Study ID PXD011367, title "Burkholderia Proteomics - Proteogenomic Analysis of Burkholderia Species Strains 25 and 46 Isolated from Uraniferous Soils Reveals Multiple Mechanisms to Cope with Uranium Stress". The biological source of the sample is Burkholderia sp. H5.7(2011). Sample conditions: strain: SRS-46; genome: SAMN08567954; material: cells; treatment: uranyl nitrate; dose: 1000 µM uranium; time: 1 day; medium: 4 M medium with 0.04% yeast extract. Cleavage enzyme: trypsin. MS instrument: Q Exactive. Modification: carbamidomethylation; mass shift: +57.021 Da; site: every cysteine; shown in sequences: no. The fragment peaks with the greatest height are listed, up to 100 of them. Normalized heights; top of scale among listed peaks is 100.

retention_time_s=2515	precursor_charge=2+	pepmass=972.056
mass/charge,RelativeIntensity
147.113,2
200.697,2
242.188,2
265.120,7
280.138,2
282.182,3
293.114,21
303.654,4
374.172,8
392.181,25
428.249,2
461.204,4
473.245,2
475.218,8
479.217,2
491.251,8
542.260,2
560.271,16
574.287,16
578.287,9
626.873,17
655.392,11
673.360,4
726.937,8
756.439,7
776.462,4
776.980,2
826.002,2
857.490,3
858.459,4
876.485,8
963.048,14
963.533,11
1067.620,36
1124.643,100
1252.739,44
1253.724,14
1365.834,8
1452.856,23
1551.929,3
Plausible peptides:
1) EYVVSIKGPLTTPVGGGIR, 0.99
Molecular formula: C88H147N23O26 | Measured neutral mass: 1942.097 Da | Residues the ladder does not order: E1-Y2, P9-L10, P13-R19
Labelled peaks:
m/z 242.19: IK internal
m/z 265.12: a2
m/z 293.11: b2
m/z 374.17: b3-H2O
m/z 392.18: b3
m/z 473.25: b4-H2O
m/z 491.25: b4
m/z 560.27: b5-H2O
m/z 578.29: b5
m/z 626.87: y13²⁺
m/z 655.39: y7
m/z 673.36: b6-H2O
m/z 726.94: y15²⁺
m/z 756.44: y8
m/z 776.46: y16²⁺
m/z 826.00: y17²⁺
m/z 857.49: y9
m/z 876.49: b8
m/z 963.05: parent-H2O²⁺
m/z 963.53: parent-NH3²⁺
m/z 1067.62: y11
m/z 1124.64: y12
m/z 1252.74: y13
m/z 1365.83: y14
m/z 1452.86: y15
m/z 1551.93: y16